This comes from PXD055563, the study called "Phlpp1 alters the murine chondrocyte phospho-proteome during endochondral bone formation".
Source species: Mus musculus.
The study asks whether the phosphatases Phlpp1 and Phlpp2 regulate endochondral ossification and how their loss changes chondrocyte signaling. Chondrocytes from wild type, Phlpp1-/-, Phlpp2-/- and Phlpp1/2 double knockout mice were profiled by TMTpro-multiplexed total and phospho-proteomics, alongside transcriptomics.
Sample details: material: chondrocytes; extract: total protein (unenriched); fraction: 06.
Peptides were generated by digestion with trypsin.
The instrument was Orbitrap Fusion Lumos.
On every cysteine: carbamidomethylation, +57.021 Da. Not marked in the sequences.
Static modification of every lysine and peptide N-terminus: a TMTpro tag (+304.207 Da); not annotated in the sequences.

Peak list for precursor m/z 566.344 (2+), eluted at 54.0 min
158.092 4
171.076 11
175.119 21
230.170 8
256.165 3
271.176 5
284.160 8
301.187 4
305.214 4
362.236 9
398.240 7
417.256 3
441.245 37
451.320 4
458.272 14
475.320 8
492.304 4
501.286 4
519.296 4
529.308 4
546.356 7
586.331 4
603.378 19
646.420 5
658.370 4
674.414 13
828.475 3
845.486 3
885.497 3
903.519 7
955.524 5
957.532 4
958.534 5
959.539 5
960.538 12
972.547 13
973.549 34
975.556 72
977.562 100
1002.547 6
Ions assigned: 441.245 y4-NH3 | 175.119 y1 | 603.378 b4 | 458.272 y4 | 674.414 b5 | 362.236 b1 | 475.320 b2 | 284.160 int(P(ox)GL) | 546.356 b3 | 646.420 a5 | 271.176 y2-NH3 | 305.214 whole tag | 586.331 y6 | 158.092 y1-NH3 | 529.308 y5
Proposed peptide: GLAGAP(ox)GLR
P(correct): 75%
Precursor neutral mass: 1130.673 Da